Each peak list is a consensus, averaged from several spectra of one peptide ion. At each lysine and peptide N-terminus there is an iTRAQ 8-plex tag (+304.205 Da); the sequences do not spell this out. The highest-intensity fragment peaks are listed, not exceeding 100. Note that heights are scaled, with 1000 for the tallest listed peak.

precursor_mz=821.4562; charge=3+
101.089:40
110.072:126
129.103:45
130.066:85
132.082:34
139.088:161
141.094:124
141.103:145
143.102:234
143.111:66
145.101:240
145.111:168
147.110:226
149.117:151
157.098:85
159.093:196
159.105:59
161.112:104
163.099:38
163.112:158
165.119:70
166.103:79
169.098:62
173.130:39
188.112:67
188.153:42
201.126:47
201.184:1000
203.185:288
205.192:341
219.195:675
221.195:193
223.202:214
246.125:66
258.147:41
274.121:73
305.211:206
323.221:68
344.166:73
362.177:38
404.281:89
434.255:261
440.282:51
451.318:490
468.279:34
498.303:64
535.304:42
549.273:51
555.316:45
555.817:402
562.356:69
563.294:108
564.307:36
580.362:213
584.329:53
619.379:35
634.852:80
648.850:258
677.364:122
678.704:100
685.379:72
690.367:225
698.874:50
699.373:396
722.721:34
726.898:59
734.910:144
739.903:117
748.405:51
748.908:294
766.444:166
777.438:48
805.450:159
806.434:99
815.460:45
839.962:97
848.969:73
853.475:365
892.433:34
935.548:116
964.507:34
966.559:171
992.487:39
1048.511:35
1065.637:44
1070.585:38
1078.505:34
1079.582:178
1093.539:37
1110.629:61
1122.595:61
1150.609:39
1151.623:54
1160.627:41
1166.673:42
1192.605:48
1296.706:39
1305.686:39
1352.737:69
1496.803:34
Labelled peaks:
451.318 y1 +K
580.362 y2 +E
766.444 y3 +W
853.475 y4 +S
966.559 y5 +I
1065.637 y6 +V
1166.673 y7 +T
1352.737 y9 +GE
434.255 b1 +E
563.294 b2 +E
498.303 b3++ +K
1110.629 b4 +D
555.817 b4++
584.329 b5++ +G
1296.706 b6 +E
648.850 b6++
699.373 b7++ +T
1496.803 b8 +V
748.908 b8++
805.450 b9++ +I
848.969 b10++ +S
562.356 y2-H2O
690.367 b7-H2O++
739.903 b8-H2O++
839.962 b10-H2O++
535.304 a2
815.460 precursor-H2O+++
159.093 imm(W)
305.211 whole tag
564.307 b2 M+1
Proposed peptides: {"EEKDGETVISWEK": 0.99}
Chemical formula: C88[13C]21H176N25[15N]3O35 | Cleavages seen: 12 of 12 | Source protein: Chaperone protein HtpG (htpG, P0A6Z3) | Organism: Escherichia coli

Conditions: Source species: Escherichia coli. Peptides were fragmented with HCD.